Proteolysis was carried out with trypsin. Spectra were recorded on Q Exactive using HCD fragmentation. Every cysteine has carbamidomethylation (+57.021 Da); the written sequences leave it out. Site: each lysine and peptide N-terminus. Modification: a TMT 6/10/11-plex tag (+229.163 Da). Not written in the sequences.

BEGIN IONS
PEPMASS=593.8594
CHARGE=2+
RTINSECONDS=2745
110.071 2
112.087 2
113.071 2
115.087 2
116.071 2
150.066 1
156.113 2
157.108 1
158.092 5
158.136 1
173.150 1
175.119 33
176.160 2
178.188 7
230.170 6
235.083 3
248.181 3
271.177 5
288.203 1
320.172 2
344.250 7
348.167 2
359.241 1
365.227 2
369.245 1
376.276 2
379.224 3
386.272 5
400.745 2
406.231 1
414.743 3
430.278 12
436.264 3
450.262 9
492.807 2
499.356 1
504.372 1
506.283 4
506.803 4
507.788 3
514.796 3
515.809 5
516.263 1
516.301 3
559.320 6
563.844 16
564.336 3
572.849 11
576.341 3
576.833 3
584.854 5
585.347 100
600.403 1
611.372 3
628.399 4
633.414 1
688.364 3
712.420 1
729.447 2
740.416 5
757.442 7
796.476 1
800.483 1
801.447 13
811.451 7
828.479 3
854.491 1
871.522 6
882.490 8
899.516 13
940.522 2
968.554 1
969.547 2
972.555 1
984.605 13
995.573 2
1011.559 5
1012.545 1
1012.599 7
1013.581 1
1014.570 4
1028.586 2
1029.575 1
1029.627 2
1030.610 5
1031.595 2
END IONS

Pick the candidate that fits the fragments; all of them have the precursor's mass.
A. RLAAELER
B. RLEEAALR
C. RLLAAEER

B
A count of matched b and y ions gives 7 for A, 18 for B and 7 for C.

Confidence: 99%
Labelled peaks:
ion	m/z
y1	175.119
y2	288.203
y3	359.241
y4	430.278
y5	559.320
y6	688.364
y7	801.447
b1	386.272
b2	499.356
b3	628.399
b4	757.442
b4++	379.224
b5	828.479
b5++	414.743
b6	899.516
b6++	450.262
b7	1012.599
b7++	506.803
y1-H2O	157.108
y1-NH3	158.092
y2-NH3	271.177
b3-NH3	611.372
b4-NH3	740.416
b5-NH3	811.451
b5-NH3++	406.231
b6-NH3	882.490
b7-NH3	995.573
a3	600.403
a4	729.447
a5	800.483
a6	871.522
a7	984.605
precursor-H2O++	584.854
precursor-NH3++	585.347
immonium R-NH3	112.087
intact tag	230.170